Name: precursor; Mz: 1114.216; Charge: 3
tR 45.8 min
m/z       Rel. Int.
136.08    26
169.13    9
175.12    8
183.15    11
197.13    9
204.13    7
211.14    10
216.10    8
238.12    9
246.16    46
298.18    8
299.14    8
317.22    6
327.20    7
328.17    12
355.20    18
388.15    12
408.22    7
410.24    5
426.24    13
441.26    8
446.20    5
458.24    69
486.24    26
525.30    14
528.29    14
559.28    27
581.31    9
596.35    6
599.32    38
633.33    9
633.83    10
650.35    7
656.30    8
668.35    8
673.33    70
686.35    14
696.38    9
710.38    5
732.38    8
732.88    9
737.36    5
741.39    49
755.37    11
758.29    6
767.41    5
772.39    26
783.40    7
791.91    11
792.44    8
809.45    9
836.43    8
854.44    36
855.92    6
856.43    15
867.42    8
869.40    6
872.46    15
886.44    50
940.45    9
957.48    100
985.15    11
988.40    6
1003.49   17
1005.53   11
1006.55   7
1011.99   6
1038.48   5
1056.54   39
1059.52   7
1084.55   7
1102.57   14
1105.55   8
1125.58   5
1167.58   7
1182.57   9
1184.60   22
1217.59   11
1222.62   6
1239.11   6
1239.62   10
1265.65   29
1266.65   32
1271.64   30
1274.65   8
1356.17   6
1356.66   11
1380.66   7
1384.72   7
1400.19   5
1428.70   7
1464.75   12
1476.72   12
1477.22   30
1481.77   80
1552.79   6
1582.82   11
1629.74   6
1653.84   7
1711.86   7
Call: ASPVMLSSVMVDYYGSATPLSQVANVNTPDAR
Assignment confidence: 99%
Modified residues: none
Monoisotopic mass: 3339.6115 Da
Matched intensity: 71%
Protein: Ribosome-recycling factor (frr, F0RC25)
Location: 35-66
Peak labels: 136.08 (imm Y); 169.13 (PV-CO internal); 175.12 (y1); 183.15 (PL-CO internal); 197.13 (PV internal); 211.14 (PL internal); 216.10 (SQ internal); 238.12 (b3-H2O); 246.16 (y2); 298.18 (PLS internal); 327.20 (a4); 328.17 (PVM internal); 355.20 (b4); 426.24 (PLSQ internal); 458.24 (y4); 486.24 (b5); 525.30 (PLSQV internal); 528.29 (PVMLS internal); 559.28 (y5); 581.31 (b6-H2O); 599.32 (b6); 656.30 (y6-NH3); 668.35 (b7-H2O); 673.33 (y6); 686.35 (b7); 732.38 (y14-H2O 2+); 732.88 (y14-NH3 2+); 741.39 (y14 2+); 755.37 (b8-H2O); 772.39 (y7); 783.40 (y15-NH3 2+); 791.91 (y15 2+); 854.44 (b9-H2O); 872.46 (b9); 886.44 (y8); 940.45 (y9-NH3); 957.48 (y9); 1003.49 (b10); 1056.54 (y10); 1084.55 (b11-H2O); 1102.57 (b11); 1167.58 (y11-NH3); 1184.60 (y11); 1217.59 (b12); 1271.64 (y12); 1380.66 (b13); 1384.72 (y13); 1464.75 (y14-NH3); 1481.77 (y14); 1582.82 (y15); 1653.84 (y16)

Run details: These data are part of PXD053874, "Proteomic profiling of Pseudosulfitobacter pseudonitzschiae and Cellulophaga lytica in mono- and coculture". The study covers Cellulophaga lytica and Pseudosulfitobacter pseudonitzschiae. Enzyme: trypsin. Acquisition: HCD on Orbitrap Exploris 480.